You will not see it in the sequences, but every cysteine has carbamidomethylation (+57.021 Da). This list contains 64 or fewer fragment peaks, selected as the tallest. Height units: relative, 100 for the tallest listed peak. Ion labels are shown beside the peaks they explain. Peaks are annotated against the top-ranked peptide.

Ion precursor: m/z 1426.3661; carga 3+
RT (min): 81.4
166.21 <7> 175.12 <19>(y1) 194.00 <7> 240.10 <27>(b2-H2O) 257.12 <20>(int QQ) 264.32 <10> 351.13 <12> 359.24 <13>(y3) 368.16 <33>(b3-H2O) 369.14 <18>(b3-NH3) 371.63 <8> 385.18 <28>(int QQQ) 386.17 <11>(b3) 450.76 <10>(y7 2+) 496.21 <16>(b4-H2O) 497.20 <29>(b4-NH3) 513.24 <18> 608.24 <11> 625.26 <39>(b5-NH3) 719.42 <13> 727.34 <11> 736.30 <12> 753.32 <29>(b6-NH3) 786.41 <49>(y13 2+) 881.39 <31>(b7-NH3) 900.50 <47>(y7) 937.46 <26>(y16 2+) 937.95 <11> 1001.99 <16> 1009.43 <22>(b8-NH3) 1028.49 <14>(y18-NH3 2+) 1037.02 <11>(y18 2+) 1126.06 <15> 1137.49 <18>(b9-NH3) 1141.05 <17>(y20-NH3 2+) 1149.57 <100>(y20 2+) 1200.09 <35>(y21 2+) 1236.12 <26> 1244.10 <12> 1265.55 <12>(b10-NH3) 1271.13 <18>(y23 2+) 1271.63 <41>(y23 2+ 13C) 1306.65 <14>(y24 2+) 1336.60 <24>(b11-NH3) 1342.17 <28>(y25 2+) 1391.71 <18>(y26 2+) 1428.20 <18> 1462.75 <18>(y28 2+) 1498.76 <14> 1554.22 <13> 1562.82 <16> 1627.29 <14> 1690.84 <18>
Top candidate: QEQQQQQQQQAAAVAAAATPQAQSSQPQSMLDQQRELAR, probability 0.90
Modifications: none
Chemical formula: C173H286N60O65S
Monoisotopic mass: 4276.0639 Da
Bonds covered: 14 of 38
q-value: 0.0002
Observed mass: 4276.076 Da
Stretches of unproven order: Q1-Q3, Q4-A11, P20-Q21, A22-Q23, S24-Q26, P27-D32, Q33-E36, L37-A38

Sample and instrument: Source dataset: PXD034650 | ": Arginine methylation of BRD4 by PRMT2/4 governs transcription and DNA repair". The sample was sourced from Homo sapiens. Sample details: strain: HEK293T; material: Myc-BRD4 immunoprecipitate gel band; genotype: overexpression of Myc-BRD4. Enzymatic digestion was performed using trypsin. Setup: Orbitrap Fusion Lumos, HCD.